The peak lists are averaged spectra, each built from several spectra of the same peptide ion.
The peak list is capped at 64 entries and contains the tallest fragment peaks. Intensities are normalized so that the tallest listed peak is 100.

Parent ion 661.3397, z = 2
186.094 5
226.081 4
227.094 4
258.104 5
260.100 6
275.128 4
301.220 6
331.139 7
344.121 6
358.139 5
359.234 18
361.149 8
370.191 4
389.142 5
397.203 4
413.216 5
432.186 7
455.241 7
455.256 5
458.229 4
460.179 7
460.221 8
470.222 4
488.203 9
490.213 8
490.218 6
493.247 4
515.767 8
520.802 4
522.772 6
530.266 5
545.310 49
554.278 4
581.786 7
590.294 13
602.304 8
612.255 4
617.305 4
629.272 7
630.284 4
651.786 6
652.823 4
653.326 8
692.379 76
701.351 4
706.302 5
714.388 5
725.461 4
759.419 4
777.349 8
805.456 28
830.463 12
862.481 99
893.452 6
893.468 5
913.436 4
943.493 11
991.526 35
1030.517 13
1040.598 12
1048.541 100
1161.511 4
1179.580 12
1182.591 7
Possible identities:
1) AAMGEGLFWAIR | almost certain
Modifications: none; Elemental formula: C61H92N16O15S; Share of listed intensity explained: 66%; Bonds covered: 8 of 11; Stretches of unproven order: A10-R12
Marked peaks: 1048.54 y9, 862.48 y7, 692.38 y5, 545.31 y4, 991.53 y8, 805.46 y6, 359.23 y3, 590.29 y10^2+, 1179.58 y10, 777.35 b8, 515.77 y9-H2O^2+, 460.18 b5, 432.19 a5, 581.79 y10-NH3^2+, 331.14 b4, 260.10 internal AMG, 389.14 internal AMGE, 652.82 precursor-NH3^2+, 630.28 b7, 617.31 y11-NH3^2+

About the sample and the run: organism=Zea mays. MS/MS fragmentation: CID.